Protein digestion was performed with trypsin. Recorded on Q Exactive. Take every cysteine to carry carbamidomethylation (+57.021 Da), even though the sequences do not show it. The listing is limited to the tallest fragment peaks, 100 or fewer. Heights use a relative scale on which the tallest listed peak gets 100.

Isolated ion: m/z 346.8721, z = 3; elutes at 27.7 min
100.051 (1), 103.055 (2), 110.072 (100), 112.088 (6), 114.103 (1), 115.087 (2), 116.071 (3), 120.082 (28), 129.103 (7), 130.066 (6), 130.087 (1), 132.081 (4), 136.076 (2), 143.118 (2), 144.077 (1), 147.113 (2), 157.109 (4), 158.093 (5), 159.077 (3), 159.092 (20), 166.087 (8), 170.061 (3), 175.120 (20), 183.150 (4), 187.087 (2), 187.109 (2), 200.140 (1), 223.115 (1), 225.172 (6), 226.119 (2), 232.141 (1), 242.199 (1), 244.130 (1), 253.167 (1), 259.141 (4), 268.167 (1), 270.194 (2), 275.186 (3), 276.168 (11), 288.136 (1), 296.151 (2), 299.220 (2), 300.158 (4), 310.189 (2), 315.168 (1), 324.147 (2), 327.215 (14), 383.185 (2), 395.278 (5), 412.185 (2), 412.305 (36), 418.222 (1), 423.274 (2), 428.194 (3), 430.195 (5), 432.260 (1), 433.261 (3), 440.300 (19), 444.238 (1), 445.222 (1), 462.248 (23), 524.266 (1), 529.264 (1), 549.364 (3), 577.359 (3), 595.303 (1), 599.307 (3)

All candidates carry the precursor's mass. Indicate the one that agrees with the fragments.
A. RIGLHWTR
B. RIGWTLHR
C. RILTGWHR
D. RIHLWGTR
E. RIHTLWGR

(A)
In terms of matched b and y ions, the counts are 9 for A, 3 for B, 2 for C, 3 for D and 4 for E.

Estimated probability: 99%
Fragment ions: y1 (175.120), y2 (276.168), y3 (462.248), y4 (599.307), y4^2 (300.158), b2 (270.194), b3 (327.215), b4 (440.300), b5 (577.359), y1-H2O (157.109), y1-NH3 (158.093), y2-NH3 (259.141), y3-H2O (444.238), y3-NH3 (445.222), y3-NH3^2 (223.115), b2-NH3 (253.167), b3-NH3 (310.189), b4-NH3 (423.274), a2 (242.199), a3 (299.220), a4 (412.305), a5 (549.364), internal WT (288.136), internal HW-CO (296.151), internal HW (324.147), immonium H (110.072), immonium R-NH3 (112.088), immonium W (159.092)